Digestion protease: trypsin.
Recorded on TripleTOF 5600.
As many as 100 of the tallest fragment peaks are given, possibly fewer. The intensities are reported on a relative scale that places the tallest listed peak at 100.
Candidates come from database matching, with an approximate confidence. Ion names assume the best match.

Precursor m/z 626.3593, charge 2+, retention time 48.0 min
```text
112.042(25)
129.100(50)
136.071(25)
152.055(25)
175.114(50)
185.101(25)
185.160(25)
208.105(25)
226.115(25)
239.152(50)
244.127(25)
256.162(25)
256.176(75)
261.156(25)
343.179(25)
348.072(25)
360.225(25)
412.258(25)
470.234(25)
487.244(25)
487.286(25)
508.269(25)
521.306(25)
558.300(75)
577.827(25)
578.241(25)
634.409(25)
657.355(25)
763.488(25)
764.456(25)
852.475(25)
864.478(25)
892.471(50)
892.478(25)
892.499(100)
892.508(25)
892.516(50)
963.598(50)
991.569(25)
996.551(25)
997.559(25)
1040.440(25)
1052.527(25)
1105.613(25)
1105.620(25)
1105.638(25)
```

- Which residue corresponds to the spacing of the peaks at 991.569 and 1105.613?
  A gap of 114.044 fits asparagine (N), residue mass 114.043.

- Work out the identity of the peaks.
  {"261.16": "y2", "360.23": "y3", "996.55": "y9", "256.18": "b2", "634.41": "b6", "892.50": "b8", "991.57": "b9", "1105.61": "b10", "244.13": "y2-NH3", "239.15": "b2-NH3", "487.29": "b9-H2O^2+", "997.56": "y9 isotope"}

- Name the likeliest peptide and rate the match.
  * VRPPALEEVNK (confidence 0.99)